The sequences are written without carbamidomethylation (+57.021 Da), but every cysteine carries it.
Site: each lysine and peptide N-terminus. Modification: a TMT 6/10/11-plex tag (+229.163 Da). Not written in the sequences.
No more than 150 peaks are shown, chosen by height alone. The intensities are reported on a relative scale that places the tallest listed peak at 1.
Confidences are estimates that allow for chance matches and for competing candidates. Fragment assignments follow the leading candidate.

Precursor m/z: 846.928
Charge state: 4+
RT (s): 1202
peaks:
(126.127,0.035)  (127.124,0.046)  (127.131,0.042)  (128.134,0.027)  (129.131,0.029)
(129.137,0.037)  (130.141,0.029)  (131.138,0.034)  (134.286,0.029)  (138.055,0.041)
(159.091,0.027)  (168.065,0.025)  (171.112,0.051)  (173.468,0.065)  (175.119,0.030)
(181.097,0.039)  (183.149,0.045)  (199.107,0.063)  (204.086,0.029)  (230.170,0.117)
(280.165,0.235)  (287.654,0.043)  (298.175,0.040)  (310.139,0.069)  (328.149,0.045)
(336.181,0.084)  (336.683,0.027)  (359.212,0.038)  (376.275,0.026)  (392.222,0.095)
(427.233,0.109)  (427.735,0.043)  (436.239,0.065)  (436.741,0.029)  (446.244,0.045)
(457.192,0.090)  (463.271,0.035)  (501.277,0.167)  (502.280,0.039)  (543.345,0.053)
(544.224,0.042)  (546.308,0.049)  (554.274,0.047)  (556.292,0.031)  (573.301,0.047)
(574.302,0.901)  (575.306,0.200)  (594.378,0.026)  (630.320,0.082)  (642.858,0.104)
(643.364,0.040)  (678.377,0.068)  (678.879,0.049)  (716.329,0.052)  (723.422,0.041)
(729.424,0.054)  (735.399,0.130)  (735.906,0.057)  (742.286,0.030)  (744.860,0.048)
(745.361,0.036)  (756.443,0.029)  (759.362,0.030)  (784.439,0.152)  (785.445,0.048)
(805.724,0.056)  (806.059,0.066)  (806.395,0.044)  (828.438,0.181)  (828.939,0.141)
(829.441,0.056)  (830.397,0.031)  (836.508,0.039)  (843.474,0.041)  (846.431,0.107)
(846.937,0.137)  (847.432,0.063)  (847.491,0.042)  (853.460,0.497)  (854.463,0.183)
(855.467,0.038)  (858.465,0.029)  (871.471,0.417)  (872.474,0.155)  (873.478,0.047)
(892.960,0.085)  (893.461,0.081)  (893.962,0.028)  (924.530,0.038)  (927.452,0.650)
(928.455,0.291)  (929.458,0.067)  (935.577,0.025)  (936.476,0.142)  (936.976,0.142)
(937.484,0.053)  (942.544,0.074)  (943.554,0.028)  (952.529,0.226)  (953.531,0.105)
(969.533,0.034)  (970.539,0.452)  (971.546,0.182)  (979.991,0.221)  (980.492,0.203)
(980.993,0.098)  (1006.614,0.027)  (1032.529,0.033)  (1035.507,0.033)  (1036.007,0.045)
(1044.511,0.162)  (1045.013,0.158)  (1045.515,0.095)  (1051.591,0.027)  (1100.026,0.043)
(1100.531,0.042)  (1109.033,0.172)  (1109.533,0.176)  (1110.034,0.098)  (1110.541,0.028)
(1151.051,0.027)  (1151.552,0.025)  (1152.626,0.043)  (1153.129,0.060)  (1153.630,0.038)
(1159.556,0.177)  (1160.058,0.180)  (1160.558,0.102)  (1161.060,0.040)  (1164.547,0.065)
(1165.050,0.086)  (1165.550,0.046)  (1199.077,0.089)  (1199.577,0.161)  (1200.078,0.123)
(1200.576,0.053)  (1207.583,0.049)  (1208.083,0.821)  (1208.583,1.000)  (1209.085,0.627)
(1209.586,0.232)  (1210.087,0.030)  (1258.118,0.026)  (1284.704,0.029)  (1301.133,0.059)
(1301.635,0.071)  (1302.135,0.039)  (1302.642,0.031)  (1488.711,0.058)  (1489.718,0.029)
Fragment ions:
y1	175.119
y5	501.277
y6	630.320
y7	759.362
y8	830.397
y9	927.452
y10	1284.704
y10²⁺	642.858
y11²⁺	678.377
y12²⁺	735.399
y13²⁺	828.438
y14²⁺	892.960
y15²⁺	936.476
y16²⁺	979.991
y17²⁺	1044.511
y18²⁺	1109.033
y19²⁺	1159.556
y20²⁺	1208.083
y20³⁺	805.724
y22²⁺	1301.133
b1	359.212
b2	446.244
b3	574.302
b5	784.439
b6	871.471
b7	970.539
y17-H2O²⁺	1035.507
y17-NH3²⁺	1036.007
y18-H2O²⁺	1100.026
y20-H2O²⁺	1199.077
y20-NH3²⁺	1199.577
b3-H2O	556.292
b6-H2O	853.460
b7-H2O	952.529
a3	546.308
a5	756.443
a6	843.474
a7	942.544
PT-CO internal	171.112
PT-H2O internal	181.097
PT internal	199.107
PLS-H2O internal	280.165
PLS internal	298.175
PTE-H2O internal	310.139
PTE internal	328.149
PTEE internal	457.192
NAK internal	543.345
PTEES internal	544.224
WNAK internal	729.424
immonium W	159.091
intact tag	230.170
reporter	126.127
reporter	127.124
reporter	127.131
reporter	128.134
reporter	129.131
reporter	129.137
reporter	130.141
reporter	131.138
y5 13C	502.280
b3 13C	575.306
y10²⁺ 13C	643.364
y11²⁺ 13C	678.879
y12²⁺ 13C	735.906
b5 13C	785.445
y20³⁺ 13C	806.059
y20³⁺ 13C2	806.395
y13²⁺ 13C	828.939
y13²⁺ 13C2	829.441
b6-H2O 13C	854.463
b6-H2O 13C2	855.467
b6 13C	872.474
b6 13C2	873.478
y14²⁺ 13C	893.461
y14²⁺ 13C2	893.962
y9 13C	928.455
y9 13C2	929.458
y15²⁺ 13C	936.976
y15²⁺ 13C2	937.484
a7 13C	943.554
b7-H2O 13C	953.531
b7 13C	971.546
y16²⁺ 13C	980.492
y16²⁺ 13C2	980.993
y17²⁺ 13C	1045.013
y17²⁺ 13C2	1045.515
y18-H2O²⁺ 13C	1100.531
y18²⁺ 13C	1109.533
y18²⁺ 13C2	1110.034
y18²⁺ 13C3	1110.541
y19²⁺ 13C	1160.058
y19²⁺ 13C2	1160.558
y19²⁺ 13C3	1161.060
y20-NH3²⁺ 13C	1200.078
y20-NH3²⁺ 13C2	1200.576
y20²⁺ 13C	1208.583
y20²⁺ 13C2	1209.085
y20²⁺ 13C3	1209.586
y22²⁺ 13C	1301.635
y22²⁺ 13C2	1302.135
y22²⁺ 13C3	1302.642
Shortlist: {"ESQPLSVPTEESSEWNAKPAEEPAASR": "confident, 99%"}
PTMs: only the fixed ones | Chemical formula: C140[13C]8H232N36[15N]2O52 | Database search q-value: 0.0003 | Precursor neutral mass: 3383.683 Da | Residues the ladder does not order: P4-L5, P23-S26

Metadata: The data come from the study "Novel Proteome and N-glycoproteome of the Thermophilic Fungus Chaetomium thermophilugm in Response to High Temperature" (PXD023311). Biological source: Thermochaetoides thermophila. The peptides come from proteins digested with trypsin. Fragmentation was carried out by HCD, with Q Exactive Plus as the instrument.